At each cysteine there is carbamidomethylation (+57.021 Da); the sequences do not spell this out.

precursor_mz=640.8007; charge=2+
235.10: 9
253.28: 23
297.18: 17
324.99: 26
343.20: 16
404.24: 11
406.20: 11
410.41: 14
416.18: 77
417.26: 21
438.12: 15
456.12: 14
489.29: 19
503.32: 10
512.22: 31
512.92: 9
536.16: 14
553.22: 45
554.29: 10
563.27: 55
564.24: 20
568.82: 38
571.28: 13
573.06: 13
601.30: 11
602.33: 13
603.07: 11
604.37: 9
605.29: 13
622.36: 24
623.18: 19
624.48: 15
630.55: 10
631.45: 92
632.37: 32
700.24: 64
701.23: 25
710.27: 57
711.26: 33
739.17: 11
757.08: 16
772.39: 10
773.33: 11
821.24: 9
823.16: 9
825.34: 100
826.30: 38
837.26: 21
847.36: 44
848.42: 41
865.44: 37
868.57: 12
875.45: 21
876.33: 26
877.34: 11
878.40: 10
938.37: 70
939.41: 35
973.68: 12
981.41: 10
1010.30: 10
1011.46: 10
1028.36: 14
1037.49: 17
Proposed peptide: ENVLDFFYPH (moderate); or ENVIDFFYPH (very weak)
Leucine and isoleucine cannot be told apart here.
Neutral mass: 1279.587 Da
Interpreted peaks for the first candidate: 235.10 -> y2-H2O | 343.20 -> b3 | 416.18 -> y3 | 417.26 -> y3 iso1 | 456.12 -> b4 | 553.22 -> b5-H2O | 563.27 -> y4 | 564.24 -> y4 iso1 | 571.28 -> b5 | 631.45 -> p-H2O^2 | 710.27 -> y5 | 711.26 -> y5 iso1 | 825.34 -> y6 | 826.30 -> y6 iso1 | 847.36 -> b7-H2O | 865.44 -> b7 | 938.37 -> y7 | 939.41 -> y7 iso1 | 1011.46 -> b8-NH3 | 1037.49 -> y8

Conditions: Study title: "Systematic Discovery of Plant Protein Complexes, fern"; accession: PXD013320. The sample under study is from Ceratopteris richardii. The proteins were cleaved with trypsin. Data acquired on Orbitrap Fusion. Fragment tolerance: 0.5 m/z.